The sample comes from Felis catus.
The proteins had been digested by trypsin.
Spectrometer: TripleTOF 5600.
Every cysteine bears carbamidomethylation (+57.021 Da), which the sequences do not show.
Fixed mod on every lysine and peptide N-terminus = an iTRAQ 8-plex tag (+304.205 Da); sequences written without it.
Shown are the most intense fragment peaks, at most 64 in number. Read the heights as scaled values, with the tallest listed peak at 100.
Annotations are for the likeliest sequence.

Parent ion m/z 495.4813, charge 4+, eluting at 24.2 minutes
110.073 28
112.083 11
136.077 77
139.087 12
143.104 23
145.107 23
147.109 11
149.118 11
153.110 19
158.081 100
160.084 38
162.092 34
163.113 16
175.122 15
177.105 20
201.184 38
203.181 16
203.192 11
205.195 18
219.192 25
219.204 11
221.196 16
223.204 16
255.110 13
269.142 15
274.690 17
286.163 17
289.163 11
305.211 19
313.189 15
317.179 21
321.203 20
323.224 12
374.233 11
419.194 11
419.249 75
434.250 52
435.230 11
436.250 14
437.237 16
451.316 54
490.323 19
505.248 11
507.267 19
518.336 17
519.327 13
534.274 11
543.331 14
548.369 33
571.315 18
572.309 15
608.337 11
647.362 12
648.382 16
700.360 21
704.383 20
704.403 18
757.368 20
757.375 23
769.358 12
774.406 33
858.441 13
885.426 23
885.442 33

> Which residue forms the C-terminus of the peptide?
R (arginine).

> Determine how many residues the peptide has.
Its length is 13 residues.

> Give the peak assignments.
110.073 Imm-H | 136.077 Imm-Y | 175.122 y1 | 286.163 b2 2+ | 289.163 y2 | 434.250 b1 | 507.267 y4 | 571.315 b2 | 700.360 b3 | 757.375 b4 | 885.442 b5

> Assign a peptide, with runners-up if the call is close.
EHEGQYYCTAFNR (99%)

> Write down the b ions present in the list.
b1, b2, b3, b4 and b5.

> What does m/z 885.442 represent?
The annotation at m/z 885.442 is b5, which stands for the first 5 residues (EHEGQ), charge 1+.

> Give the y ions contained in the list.
y1, y2 and y4.

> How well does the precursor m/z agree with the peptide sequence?
The error is +0.7 ppm, given a calculated m/z of 495.4809.